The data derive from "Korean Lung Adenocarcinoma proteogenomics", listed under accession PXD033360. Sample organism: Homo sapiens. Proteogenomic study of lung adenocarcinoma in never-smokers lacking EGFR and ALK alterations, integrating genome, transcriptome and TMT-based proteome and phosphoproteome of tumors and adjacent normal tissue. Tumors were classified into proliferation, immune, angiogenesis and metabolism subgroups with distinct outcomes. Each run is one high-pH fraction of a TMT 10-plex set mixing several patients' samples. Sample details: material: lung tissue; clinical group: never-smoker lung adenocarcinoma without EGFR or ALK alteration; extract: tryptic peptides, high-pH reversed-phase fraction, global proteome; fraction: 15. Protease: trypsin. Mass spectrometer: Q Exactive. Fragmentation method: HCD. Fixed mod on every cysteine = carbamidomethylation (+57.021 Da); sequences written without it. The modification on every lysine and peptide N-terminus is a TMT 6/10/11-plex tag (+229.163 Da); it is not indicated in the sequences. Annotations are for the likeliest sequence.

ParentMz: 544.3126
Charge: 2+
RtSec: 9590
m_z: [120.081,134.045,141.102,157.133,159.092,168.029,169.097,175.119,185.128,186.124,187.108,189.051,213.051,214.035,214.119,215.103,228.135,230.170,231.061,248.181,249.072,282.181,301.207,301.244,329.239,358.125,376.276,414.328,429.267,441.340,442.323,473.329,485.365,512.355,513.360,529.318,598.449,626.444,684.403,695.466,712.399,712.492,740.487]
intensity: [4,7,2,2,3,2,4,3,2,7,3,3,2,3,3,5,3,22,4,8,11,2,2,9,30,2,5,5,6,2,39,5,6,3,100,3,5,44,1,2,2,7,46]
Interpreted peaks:
y1: 134.05
y2: 249.07
b1: 329.24
b2: 442.32
b3: 513.36
b4: 626.44
b5: 740.49
y2-H2O: 231.06
a1: 301.24
a2: 414.33
a3: 485.37
a4: 598.45
a5: 712.49
int IA-CO: 157.13
int IA: 185.13
int NV-CO: 186.12
int VD-CO: 187.11
int NV: 214.12
int VD: 215.10
int IN: 228.14
whole tag: 230.17
Candidate: VIAINVDD [almost certain]
Mods: only the fixed ones
Chemical formula: C45[13C]4H83N10[15N]O16
Monoisotopic mass: 1086.6124 Da
Mass error: -1.6 ppm
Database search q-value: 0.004
Source protein: Inorganic pyrophosphatase (PPA1, Q15181)
Residues: 156-163
Taxon: Homo sapiens
Measured neutral mass: 1086.611 Da
Specificity: one end was not made by the enzyme